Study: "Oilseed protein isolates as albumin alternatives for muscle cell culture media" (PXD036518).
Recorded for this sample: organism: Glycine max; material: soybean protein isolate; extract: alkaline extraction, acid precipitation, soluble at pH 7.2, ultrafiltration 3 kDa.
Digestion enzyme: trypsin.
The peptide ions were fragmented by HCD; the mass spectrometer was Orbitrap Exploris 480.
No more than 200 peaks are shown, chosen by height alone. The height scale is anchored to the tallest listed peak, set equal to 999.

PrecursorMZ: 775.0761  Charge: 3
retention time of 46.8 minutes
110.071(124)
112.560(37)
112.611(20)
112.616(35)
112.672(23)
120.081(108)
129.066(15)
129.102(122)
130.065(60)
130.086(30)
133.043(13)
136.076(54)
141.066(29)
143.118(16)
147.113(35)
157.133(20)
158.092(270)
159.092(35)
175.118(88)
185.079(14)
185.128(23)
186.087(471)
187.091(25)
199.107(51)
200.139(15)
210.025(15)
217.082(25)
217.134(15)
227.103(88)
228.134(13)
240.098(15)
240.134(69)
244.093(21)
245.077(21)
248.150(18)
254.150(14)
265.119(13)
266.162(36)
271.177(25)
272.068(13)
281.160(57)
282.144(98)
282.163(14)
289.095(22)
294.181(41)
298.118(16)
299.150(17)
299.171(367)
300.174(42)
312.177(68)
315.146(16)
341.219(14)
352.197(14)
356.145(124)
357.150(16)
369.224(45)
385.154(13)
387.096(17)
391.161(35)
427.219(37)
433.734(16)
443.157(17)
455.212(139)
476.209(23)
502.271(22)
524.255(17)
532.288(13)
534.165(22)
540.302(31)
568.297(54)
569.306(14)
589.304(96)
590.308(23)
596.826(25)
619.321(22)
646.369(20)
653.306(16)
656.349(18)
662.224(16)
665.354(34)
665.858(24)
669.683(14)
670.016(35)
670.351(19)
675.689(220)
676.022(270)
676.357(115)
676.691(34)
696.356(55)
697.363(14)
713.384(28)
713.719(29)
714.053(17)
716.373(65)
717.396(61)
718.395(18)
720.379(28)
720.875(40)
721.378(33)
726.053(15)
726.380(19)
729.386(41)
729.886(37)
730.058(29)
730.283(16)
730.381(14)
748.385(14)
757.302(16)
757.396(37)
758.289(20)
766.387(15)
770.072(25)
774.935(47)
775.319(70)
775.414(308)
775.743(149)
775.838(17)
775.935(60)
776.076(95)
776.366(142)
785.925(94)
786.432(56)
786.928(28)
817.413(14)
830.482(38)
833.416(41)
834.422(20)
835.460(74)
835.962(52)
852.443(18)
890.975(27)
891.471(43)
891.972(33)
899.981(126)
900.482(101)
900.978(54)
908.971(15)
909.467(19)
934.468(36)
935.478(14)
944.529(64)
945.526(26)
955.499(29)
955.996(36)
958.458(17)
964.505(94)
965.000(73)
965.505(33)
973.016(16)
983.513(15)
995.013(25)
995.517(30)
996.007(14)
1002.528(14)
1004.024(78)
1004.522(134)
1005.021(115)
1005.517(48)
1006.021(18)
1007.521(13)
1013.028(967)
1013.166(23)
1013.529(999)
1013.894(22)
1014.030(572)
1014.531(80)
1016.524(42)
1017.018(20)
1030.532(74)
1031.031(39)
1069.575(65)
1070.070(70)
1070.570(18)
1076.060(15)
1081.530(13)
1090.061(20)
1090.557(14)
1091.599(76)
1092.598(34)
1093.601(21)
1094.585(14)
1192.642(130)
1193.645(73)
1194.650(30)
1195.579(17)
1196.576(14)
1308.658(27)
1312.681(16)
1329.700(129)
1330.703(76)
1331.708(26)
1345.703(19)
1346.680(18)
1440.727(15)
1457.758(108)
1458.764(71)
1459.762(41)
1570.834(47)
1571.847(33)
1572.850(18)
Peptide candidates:
* NALPEEVIQHTFNLKSQQAR (confidence 0.99)
Chemical formula: C101H163N31O32 | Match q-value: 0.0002 | Measured neutral mass: 2322.206 Da | Stretches of unproven order: N1-A2, Q17-A19
Interpreted peaks: 110.07 [immonium H], 120.08 [immonium F], 157.13 [internal AL-CO], 158.09 [a2], 175.12 [y1], 185.13 [internal AL], 186.09 [b2], 187.09 [b2 iso1], 199.11 [internal PE-CO], 200.14 [internal NL-CO], 227.10 [internal PE], 228.13 [internal NL], 271.18 [a3], 281.16 [b3-H2O], 282.14 [b3-NH3], 282.16 [b3-H2O iso1], 299.17 [b3], 300.17 [b3 iso1], 341.22 [internal VIQ], 356.15 [internal PEE], 357.15 [internal PEE iso1], 455.21 [internal PEEV], 502.27 [y4], 568.30 [internal PEEVI], 589.30 [y5], 590.31 [y5 iso1], 596.83 [y10++], 656.35 [y11-H2O++], 665.35 [y11++], 665.86 [y11++ iso1], 675.69 [y17+++], 676.02 [y17+++ iso1], 676.36 [y17+++ iso2], 676.69 [y17+++ iso3], 696.36 [internal PEEVIQ], 697.36 [internal PEEVIQ iso1], 713.38 [y18+++], 713.72 [y18+++ iso1], 714.05 [y18+++ iso2], 717.40 [y6], 718.40 [y6 iso1], 720.38 [y12-H2O++], 720.88 [y12-NH3++], 721.38 [y12-NH3++ iso1], 729.39 [y12++], 729.89 [y12++ iso1], 785.93 [y13++], 786.43 [y13++ iso1], 786.93 [y13++ iso2], 830.48 [y7], 835.46 [y14++], 835.96 [y14++ iso1], 890.98 [y15-H2O++], 891.47 [y15-NH3++], 891.97 [y15-NH3++ iso1], 899.98 [y15++], 900.48 [y15++ iso1], 900.98 [y15++ iso2], 944.53 [y8], 945.53 [y8 iso1], 955.50 [y16-H2O++], 956.00 [y16-H2O++ iso1], 964.51 [y16++], 965.00 [y16++ iso1], 965.51 [y16++ iso2], 1004.02 [y17-H2O++], 1004.52 [y17-NH3++], 1005.02 [y17-NH3++ iso1], 1005.52 [y17-NH3++ iso2], 1006.02 [y17-NH3++ iso3], 1013.03 [y17++], 1013.53 [y17++ iso1], 1014.03 [y17++ iso2], 1014.53 [y17++ iso3], 1030.53 [b18-H2O++], 1031.03 [b18-H2O++ iso1], 1069.58 [y18++], 1070.07 [y18++ iso1], 1070.57 [y18++ iso2], 1091.60 [y9], 1092.60 [y9 iso1], 1093.60 [y9 iso2], 1192.64 [y10], 1193.65 [y10 iso1], 1194.65 [y10 iso2], 1312.68 [y11-NH3], 1329.70 [y11], 1330.70 [y11 iso1], 1331.71 [y11 iso2], 1440.73 [y12-NH3], 1457.76 [y12], 1458.76 [y12 iso1], 1459.76 [y12 iso2], 1570.83 [y13], 1571.85 [y13 iso1], 1572.85 [y13 iso2]